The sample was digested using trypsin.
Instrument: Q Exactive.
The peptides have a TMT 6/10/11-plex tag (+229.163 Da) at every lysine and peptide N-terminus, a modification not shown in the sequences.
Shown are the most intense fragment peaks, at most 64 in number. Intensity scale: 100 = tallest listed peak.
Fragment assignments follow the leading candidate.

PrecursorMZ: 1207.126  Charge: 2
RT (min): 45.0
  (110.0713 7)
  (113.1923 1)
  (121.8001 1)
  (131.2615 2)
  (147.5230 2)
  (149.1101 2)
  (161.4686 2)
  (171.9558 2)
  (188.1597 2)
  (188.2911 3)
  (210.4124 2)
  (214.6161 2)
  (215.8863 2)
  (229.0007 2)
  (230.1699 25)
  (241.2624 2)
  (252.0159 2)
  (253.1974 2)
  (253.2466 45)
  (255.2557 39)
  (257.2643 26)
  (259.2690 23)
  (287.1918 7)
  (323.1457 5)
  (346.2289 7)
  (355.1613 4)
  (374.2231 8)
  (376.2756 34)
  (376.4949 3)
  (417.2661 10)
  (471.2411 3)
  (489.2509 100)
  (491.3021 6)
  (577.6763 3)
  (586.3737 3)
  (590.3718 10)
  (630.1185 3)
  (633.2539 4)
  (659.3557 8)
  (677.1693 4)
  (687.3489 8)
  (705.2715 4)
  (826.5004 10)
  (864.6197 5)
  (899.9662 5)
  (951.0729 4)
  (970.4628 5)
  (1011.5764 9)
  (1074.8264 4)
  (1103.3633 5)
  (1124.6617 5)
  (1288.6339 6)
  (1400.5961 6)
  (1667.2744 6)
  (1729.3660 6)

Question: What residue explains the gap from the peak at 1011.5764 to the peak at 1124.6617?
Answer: Gap 113.0853: leucine or isoleucine (L/I), residue mass 113.0841.

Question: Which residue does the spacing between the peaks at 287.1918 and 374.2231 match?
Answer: A residue mass of 87.0320, that of serine (S), matches the observed gap of 87.0313.

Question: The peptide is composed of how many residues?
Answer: A total of 19 residues.

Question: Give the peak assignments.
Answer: 376.2756 y1, 491.3021 y2, 590.3718 y3, 826.5004 y5, 1011.5764 y7, 1124.6617 y8, 287.1918 b1, 374.2231 b2, 489.2509 b3, 687.3489 b5, 970.4628 b8, 471.2411 b3-H2O, 346.2289 a2, 659.3557 a5, 323.1457 int(GQH), 355.1613 int(PGEA), 110.0713 H immonium, 230.1699 whole tag

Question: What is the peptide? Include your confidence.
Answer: GSDPTPGEAM[Oxidation]TIGQHVVDK
Estimated probability: 0.99

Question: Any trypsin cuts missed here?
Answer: No site was missed.

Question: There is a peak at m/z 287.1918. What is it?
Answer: Ion: b1. m/z: 287.1918. Corresponds to the first residue (G), charge 1+.

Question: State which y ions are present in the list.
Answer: y1, y2, y3, y5, y7 and y8.

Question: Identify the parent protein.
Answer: Oil body-associated protein 2A (KIW84_015179, A0A9D5BQ22, Pisum sativum), residues 15 to 33.